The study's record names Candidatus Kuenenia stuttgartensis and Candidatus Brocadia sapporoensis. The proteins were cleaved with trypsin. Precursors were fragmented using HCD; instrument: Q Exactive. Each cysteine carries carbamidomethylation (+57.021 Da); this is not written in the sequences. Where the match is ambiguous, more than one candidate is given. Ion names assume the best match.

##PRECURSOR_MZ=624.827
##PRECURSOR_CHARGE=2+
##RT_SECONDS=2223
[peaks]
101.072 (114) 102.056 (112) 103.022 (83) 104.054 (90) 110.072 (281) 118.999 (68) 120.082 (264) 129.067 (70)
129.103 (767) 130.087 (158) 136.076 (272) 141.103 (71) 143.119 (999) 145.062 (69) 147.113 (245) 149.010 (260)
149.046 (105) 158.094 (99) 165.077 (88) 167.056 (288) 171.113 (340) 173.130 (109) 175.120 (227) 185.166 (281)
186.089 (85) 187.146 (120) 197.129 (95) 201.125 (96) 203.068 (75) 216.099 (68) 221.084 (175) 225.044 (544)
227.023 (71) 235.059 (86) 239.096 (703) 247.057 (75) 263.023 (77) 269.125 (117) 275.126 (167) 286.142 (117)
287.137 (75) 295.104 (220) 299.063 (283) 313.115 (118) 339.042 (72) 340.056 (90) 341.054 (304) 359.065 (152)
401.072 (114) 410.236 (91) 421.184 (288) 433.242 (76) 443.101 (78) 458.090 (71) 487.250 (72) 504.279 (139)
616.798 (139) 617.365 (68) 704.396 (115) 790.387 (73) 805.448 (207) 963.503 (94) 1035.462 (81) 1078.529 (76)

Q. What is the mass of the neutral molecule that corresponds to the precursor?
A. Subtract 1.00728 from the m/z and multiply the result by 2: 1247.639 Da.

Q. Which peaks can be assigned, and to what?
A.
| m/z | ion |
|---|---|
| 129.103 | y1-18 |
| 130.087 | y1-17 |
| 143.119 | a2 |
| 147.113 | y1 |
| 171.113 | b2 |
| 201.125 | y2-17 |
| 269.125 | internal-ANT-18 |
| 286.142 | b3 |
| 287.137 | internal-ANT |
| 433.242 | y4 |
| 487.250 | y5-17 |
| 504.279 | y5 |
| 617.365 | y6 |
| 704.396 | y7 |
| 805.448 | y8 |

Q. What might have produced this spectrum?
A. GIDSATSIANTAK (0.99)

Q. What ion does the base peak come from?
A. You are looking at a2 at m/z 143.119, which corresponds to the first 2 residues (GI), charge 1+, minus CO.

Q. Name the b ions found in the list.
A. b2 and b3.

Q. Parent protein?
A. UDP-3-O-acylglucosamine N-acyltransferase (lpxA, A0A2C9CK67, Kuenenia stuttgartiensis), residues 98 to 110.

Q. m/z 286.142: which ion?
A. m/z 286.142 is b3: the first 3 residues (GID), charge 1+.